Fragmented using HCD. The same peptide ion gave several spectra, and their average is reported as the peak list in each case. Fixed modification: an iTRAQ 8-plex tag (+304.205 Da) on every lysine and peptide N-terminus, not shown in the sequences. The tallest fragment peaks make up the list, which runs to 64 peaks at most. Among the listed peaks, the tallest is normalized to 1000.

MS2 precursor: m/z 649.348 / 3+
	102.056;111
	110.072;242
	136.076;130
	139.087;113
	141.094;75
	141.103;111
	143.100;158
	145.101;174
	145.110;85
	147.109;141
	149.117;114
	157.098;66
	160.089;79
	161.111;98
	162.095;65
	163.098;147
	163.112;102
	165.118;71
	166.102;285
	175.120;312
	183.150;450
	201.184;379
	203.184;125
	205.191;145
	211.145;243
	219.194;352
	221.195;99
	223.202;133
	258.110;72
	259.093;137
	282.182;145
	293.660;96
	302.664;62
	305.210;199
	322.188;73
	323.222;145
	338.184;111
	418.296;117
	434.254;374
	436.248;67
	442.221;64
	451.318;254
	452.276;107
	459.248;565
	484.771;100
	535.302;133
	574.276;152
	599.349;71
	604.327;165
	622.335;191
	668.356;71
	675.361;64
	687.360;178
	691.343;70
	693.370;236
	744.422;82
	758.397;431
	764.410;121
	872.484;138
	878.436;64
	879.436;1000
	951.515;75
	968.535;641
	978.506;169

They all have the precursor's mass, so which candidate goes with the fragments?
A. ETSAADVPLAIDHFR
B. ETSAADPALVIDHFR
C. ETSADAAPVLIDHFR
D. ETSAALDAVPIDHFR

ETSAADVPLAIDHFR, labeled A.

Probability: 99%
Peak identities:
ion	m/z
Imm-E	102.056
Imm-H	110.072
y1+	175.120
PL-CO internal	183.150
PL internal	211.145
AAD internal	258.110
PLA internal	282.182
cleaved tag	305.210
y2+	322.188
b1+	434.254
y7++	436.248
y3-NH3+	442.221
y3+	459.248
y8++	484.771
b2+	535.302
y4+	574.276
b3-H2O+	604.327
b3+	622.335
b4-H2O+	675.361
y5+	687.360
b4+	693.370
y6+	758.397
b5+	764.410
b6+	879.436
y8-NH3+	951.515
y8+	968.535
b7+	978.506